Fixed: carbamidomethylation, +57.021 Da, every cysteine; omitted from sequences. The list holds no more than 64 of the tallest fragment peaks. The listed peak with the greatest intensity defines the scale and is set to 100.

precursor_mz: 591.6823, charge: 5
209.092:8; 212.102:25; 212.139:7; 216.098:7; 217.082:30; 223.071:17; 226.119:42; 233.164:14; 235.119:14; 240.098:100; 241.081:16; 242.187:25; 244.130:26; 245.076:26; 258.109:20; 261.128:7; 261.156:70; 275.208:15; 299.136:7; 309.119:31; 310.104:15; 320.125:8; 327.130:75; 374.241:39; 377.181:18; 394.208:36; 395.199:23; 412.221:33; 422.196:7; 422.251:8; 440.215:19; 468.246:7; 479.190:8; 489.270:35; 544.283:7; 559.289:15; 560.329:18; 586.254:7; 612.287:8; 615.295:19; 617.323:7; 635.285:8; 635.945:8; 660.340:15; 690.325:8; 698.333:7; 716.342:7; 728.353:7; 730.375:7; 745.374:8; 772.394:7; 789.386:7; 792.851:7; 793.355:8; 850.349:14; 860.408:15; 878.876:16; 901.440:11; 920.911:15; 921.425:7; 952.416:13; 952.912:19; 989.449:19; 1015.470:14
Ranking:
  LKDEETNEDSGRDLKPHEDQQDINK at M+1, probability 0.90
PTMs: none; Species: Homo sapiens; Precursor neutral mass: 2953.375 Da (M+1 peak); Order taken from the database: L1-K2, D3-E5, N7-K15, P16-H17, N24-K25
Peak labels:
mz,ion
235.119,b4-NH3 2+
242.187,b2
244.130,y2-NH3
261.156,y2
374.241,y3
422.196,y7-NH3 2+
468.246,b4-H2O
479.190,internal PHED
489.270,y4
612.287,y10 2+
615.295,b5
617.323,y5
698.333,b6-H2O
716.342,b6
728.353,y6-NH3
745.374,y6
792.851,b14-H2O 2+
793.355,b14-NH3 2+
860.408,y7
989.449,y8

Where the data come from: organism=Homo sapiens. Sample conditions: material: cell line; strain: OVCAR5. Enzyme: trypsin. Fragmentation was done with HCD.